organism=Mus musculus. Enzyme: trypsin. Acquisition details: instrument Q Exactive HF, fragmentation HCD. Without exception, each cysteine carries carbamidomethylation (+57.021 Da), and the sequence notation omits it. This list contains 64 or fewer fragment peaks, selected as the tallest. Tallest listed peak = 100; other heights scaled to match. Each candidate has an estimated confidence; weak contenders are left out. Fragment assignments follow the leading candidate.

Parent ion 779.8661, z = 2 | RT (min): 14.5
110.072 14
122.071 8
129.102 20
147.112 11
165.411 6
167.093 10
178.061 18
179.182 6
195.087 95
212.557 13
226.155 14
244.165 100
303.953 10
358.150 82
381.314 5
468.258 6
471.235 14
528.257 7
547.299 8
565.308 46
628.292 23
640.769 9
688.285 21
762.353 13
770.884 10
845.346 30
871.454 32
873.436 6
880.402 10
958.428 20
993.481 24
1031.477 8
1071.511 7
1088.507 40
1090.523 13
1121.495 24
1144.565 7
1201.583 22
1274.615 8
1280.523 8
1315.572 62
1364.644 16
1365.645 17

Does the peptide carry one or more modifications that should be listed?
No modification to report.

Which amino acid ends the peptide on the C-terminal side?
Lysine, written K.

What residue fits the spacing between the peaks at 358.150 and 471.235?
The gap amounts to 113.085; the matching residue is leucine or isoleucine (L/I) at residue mass 113.084.

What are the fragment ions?
147.112 is y1; 244.165 is y2; 871.454 is y8; 1031.477 is y9; 1088.507 is y10; 1201.583 is y11; 1364.644 is y12; 195.087 is b2; 358.150 is b3; 471.235 is b4; 528.257 is b5; 688.285 is b6; 1071.511 is b10; 1315.572 is b12; 129.102 is y1-H2O; 226.155 is y2-H2O; 167.093 is a2; 628.292 is internal PSAKED; 110.072 is H immonium; 1365.645 is y12 isotope

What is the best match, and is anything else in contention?
GHYIGCPSAKEDPK
Probability correct: 90%

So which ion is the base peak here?
Ion: y2. m/z: 244.165. Corresponds to the last 2 residues (PK), charge 1+.